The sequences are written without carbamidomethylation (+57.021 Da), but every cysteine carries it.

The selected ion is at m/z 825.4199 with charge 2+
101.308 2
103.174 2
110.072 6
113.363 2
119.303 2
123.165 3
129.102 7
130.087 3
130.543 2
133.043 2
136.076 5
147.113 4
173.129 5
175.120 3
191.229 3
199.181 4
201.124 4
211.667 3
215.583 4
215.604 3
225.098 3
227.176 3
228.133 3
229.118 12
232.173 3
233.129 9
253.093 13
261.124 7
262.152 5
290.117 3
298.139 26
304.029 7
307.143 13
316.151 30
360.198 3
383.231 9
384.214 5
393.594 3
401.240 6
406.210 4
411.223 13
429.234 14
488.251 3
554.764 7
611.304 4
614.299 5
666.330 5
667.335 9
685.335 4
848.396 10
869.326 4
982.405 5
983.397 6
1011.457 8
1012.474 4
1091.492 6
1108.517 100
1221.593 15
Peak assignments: 175.120: y1; 262.152: y2; 614.299: y5; 685.335: y6; 848.396: y7; 1011.457: y8; 1108.517: y9; 554.764: y9(2+); 1221.593: y10; 611.304: y10(2+); 229.118: b2; 316.151: b3; 429.234: b4; 667.335: y6-H2O; 1091.492: y9-NH3; 298.139: b3-H2O; 411.223: b4-H2O; 201.124: a2; 401.240: a4; 199.181: int(IL-CO); 225.098: int(HS); 227.176: int(IL); 233.129: int(PY-CO); 261.124: int(PY); 110.072: imm H; 136.076: imm Y
Putative IDs:
1. IDSILPYYANTHSR - 0.99
Modifications: none
Chemical formula: C74H112N20O23
Calculated mass: 1648.8209 Da
Precursor mass error: +2.6 ppm
Intensity explained: 69%
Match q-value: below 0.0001
Source protein: Aminotransferase (nifS_2, A0AAI8QH34)
Taxon: Helicobacter cinaedi

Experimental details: Derived from Helicobacter cinaedi CCUG 18818 = ATCC BAA-847. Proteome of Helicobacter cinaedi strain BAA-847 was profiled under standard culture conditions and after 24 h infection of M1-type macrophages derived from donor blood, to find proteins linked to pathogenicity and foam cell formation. The protease here was trypsin. Instrument for these spectra: Q Exactive HF.